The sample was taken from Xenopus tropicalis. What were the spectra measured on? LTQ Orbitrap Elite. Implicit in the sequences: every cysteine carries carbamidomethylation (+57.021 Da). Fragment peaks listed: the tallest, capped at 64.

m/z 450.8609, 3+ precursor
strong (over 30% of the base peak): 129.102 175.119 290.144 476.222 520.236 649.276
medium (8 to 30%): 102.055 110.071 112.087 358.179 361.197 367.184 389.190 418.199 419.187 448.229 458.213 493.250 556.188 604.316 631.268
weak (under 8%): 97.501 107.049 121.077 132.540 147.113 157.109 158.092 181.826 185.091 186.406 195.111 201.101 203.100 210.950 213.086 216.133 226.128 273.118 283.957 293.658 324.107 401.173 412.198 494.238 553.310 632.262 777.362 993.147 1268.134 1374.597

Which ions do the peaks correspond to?
102.06,Imm-E
112.09,Imm-R-NH3
157.11,y1-H2O
158.09,y1-NH3
175.12,y1
216.13,internal SK
226.13,b2-H3PO4
273.12,y2-NH3
290.14,y2
324.11,b2
367.18,b6-H3PO4^2
389.19,y6^2
401.17,y3-H2O
418.20,prec-H3PO4^3
419.19,y3
476.22,b4-H3PO4
520.24,y4
556.19,b4-H2O
604.32,b5-H3PO4
631.27,y5-H2O
632.26,y5-H2O iso1
649.28,y5
777.36,y6

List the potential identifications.
RS[+79.9663]YSKETEDR, very high, 98%